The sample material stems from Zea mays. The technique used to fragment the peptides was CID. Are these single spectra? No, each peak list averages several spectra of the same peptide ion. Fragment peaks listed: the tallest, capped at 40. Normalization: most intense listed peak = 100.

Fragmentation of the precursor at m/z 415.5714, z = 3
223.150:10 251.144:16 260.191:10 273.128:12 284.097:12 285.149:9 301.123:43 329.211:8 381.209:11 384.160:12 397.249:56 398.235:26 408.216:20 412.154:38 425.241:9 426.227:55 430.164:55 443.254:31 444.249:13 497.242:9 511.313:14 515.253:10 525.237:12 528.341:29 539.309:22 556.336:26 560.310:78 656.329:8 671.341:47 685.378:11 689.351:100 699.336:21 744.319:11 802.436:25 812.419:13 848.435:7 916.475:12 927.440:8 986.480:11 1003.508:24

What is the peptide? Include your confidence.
{"KISNIEYHLK": "firm"}

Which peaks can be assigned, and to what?
689.351: y5
560.310: y4
397.249: y3
426.227: b4-NH3
430.164: internal EYH
671.341: y5-H2O
301.123: internal YH
412.154: internal EYH-H2O
443.254: b4
528.341: a5
556.336: b5
802.436: y6
1003.508: y8
539.309: b5-NH3
251.144: internal HL
916.475: y7
273.128: internal YH-CO
685.378: b6
986.480: y8-NH3
223.150: internal HL-CO
260.191: y2
425.241: b4-H2O
329.211: b3
848.435: b7

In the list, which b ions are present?
b3, b4, b5, b6 and b7.